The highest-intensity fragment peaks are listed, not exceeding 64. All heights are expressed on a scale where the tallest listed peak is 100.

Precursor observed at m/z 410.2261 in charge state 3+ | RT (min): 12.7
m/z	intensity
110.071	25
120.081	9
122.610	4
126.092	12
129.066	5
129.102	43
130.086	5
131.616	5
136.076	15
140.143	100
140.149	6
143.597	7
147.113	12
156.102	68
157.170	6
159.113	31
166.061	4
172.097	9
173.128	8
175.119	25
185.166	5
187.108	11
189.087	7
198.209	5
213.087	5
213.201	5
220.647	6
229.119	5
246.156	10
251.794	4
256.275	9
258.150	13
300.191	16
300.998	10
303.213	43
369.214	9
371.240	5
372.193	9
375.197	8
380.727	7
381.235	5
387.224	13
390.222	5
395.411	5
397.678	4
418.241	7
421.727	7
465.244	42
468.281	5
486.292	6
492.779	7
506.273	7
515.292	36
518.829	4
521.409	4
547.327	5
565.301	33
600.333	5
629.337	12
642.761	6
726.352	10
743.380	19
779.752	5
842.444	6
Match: VK[Lactyl]SVNNPDKR
Estimated probability: 0.90
Modifications: lactylation on K2
Elemental formula: C51H89N17O18
Intensity explained: 38%
Observed mass: 1227.656 Da
Order not fixed by the main ion series: none
Identified fragments:
110.071	25	unassigned
120.081	9	unassigned
122.610	4	unassigned
126.092	12	unassigned
129.066	5	unassigned
129.102	43	unassigned
130.086	5	unassigned
131.616	5	unassigned
136.076	15	unassigned
140.143	100	unassigned
140.149	6	unassigned
143.597	7	y2-NH3^2
147.113	12	unassigned
156.102	68	unassigned
157.170	6	unassigned
159.113	31	unassigned
166.061	4	unassigned
172.097	9	unassigned
173.128	8	unassigned
175.119	25	y1
185.166	5	unassigned
187.108	11	unassigned
189.087	7	unassigned
198.209	5	unassigned
213.087	5	unassigned
213.201	5	unassigned
220.647	6	unassigned
229.119	5	unassigned
246.156	10	unassigned
251.794	4	unassigned
256.275	9	unassigned
258.150	13	y4^2
300.191	16	b2
300.998	10	unassigned
303.213	43	y2
369.214	9	b3-H2O
371.240	5	unassigned
372.193	9	y6^2
375.197	8	unassigned
380.727	7	unassigned
381.235	5	unassigned
387.224	13	b3
390.222	5	unassigned
395.411	5	unassigned
397.678	4	unassigned
418.241	7	y3
421.727	7	y7^2
465.244	42	y8^2
468.281	5	b4-H2O
486.292	6	b4
492.779	7	unassigned
506.273	7	unassigned
515.292	36	y4
518.829	4	unassigned
521.409	4	unassigned
547.327	5	unassigned
565.301	33	y9^2
600.333	5	b5
629.337	12	y5
642.761	6	unassigned
726.352	10	y6-NH3
743.380	19	y6
779.752	5	unassigned
842.444	6	y7

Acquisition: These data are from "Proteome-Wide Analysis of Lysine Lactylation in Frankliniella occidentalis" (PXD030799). Species: Frankliniella sp. BIOUG14947-G11. The proteins were cleaved with trypsin. Spectra were recorded on Q Exactive HF using HCD fragmentation.